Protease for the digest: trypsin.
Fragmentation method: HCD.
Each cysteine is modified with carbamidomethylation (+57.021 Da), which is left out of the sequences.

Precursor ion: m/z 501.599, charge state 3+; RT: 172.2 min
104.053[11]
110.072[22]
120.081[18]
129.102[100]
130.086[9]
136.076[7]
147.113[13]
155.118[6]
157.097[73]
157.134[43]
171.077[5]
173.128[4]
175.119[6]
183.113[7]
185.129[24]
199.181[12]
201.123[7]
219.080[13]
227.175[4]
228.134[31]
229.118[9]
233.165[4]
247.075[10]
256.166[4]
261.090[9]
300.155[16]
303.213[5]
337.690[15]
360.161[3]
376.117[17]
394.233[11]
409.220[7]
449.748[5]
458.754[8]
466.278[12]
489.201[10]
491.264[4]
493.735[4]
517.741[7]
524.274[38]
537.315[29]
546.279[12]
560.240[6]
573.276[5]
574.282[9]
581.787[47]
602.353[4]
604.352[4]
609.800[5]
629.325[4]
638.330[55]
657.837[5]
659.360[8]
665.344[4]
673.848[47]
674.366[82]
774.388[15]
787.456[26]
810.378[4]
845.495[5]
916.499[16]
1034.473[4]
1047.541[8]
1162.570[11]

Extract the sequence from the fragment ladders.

A precursor at m/z 501.599 with charge 3+ means a neutral mass of 1501.775 Da.

y series, C-terminal residue first, counted from water plus a proton (19.018):
y1 147.113: +128.095 = K
y2 303.213: +156.100 = R
y3 466.278: +163.065 = Y
y4 537.315: +71.037 = A
y6 787.456: +250.141 = a gap, perhaps H + L/I
y7 916.499: +129.043 = E
y8 1047.541: +131.042 = M
y9 1162.570: +115.029 = D
Difference between MH+ and the last y ion: 340.21 = an open gap

Start at 1.007 (a proton) and follow the b series from the N-terminus:
b? 157.097: +156.090 = a gap, perhaps R, or G + V
b? 228.134: +71.037 = A

The complement of y 1162.570 lies 113.09 from b 228.134: L/I

Partial sequence: [156.090]ALDME[250.141]AYRK. I and L are not distinguished.

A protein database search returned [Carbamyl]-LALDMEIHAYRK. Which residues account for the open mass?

156.090: [Carbamyl]-L, 156.090 by calculation
250.141: IH, 250.143 by calculation
The peptide's calculated mass is 1501.771 Da.

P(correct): 99%
Fragment ions: a1 129.102 | b1 157.097 | y10 2+ 638.330 | y9 2+ 581.787 | y11 2+ 673.848 | int(AL-CO) 157.134 | y8 2+ 524.274 | b2 228.134 | y4 537.315 | y6 787.456 | int(AL) 185.129 | imm(H) 110.072 | int(DME) 376.117 | y7 916.499 | int(ALD) 300.155 | y5 2+ 337.690 | int(DM-CO) 219.080 | y1 147.113 | y3 466.278 | y9 1162.570 | imm(M) 104.053 | y6 2+ 394.233 | int(DM) 247.075 | int(LDME) 489.201 | int(ME) 261.090 | int(LD) 229.118 | y1-NH3 130.086 | y8 1047.541 | y7 2+ 458.754 | int(LD-CO) 201.123 | imm(Y) 136.076 | y9-NH3 2+ 573.276 | y2 303.213 | y7-H2O 2+ 449.748 | y10-H2O 2+ 629.325 | int(LDM) 360.161